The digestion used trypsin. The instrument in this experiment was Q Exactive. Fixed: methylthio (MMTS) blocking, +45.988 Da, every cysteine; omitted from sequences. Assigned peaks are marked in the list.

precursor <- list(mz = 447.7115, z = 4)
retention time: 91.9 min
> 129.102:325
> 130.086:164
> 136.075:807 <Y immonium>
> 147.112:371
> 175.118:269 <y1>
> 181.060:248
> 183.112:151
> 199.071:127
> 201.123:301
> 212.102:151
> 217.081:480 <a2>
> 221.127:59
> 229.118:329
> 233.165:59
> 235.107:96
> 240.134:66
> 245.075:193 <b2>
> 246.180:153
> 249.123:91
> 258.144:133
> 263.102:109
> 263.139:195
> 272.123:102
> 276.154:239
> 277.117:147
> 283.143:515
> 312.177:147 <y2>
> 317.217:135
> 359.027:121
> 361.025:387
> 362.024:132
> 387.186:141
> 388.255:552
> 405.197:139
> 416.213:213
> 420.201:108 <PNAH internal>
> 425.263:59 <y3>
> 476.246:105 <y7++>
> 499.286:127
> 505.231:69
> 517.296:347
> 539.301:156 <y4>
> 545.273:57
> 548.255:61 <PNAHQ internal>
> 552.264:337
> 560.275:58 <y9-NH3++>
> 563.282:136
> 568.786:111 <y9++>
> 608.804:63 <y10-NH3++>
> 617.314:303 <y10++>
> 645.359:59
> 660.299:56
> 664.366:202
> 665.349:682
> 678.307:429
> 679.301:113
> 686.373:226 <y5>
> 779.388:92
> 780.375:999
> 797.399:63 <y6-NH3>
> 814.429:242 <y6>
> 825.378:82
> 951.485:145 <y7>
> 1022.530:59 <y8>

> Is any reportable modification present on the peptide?
None to report.

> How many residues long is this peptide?
Residue count: 14.

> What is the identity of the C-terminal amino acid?
Arginine, i.e. R.

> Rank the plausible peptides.
DEYFPNAHQFNIHR (very strong, 99%)
Another precursor seems to contribute: IDLFEEK, charge 2, m/z 447.23; its peaks: y1 147.11, b2 229.12, y2 276.15, y3 405.20, y4 552.26, y5 665.35, y6 780.38